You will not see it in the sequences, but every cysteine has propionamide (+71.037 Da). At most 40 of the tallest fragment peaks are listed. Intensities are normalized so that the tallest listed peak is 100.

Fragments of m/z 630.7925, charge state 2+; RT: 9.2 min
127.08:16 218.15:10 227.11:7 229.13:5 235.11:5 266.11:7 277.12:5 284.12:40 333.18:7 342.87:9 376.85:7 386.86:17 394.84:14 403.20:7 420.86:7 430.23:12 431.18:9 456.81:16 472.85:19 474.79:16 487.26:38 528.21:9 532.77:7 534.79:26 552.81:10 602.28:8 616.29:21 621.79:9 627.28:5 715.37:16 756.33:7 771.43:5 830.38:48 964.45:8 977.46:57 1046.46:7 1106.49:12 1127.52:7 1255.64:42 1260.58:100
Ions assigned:
- y(2), 218.15
- y(3), 333.18
- y(4), 430.23
- y(5), 487.26
- y(6), 616.29
- y(7), 715.37
- y(8), 830.38
- y(9), 977.46
- y(10), 1106.49
- y(11)(2+), 602.28
- b(3), 284.12
- b(3)-H2O, 266.11
- b(5)-H2O, 528.21
- b(6)-H2O, 627.28
- b(7)-H2O, 756.33
- p-H2O(2+), 621.79
- p, 1260.58
- EF internal, 277.12
What it could be:
- GPEFDVEGPDAK, 0.99
Modifications: none; Formula: C55H81N13O21; Calculated mass: 1259.5670 Da; Explained intensity: 61%; Backbone bonds with an ion: 10 of 11; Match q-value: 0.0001; Organism: Dicentrarchus labrax; Measured neutral mass: 1259.570 Da; Order not fixed by the main ion series: A11-K12

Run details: The sample originates from Dicentrarchus labrax. Sample conditions: run type: pooled QC. Digestion of the proteins employed trypsin. Measurements were performed with TripleTOF 5600 as the instrument.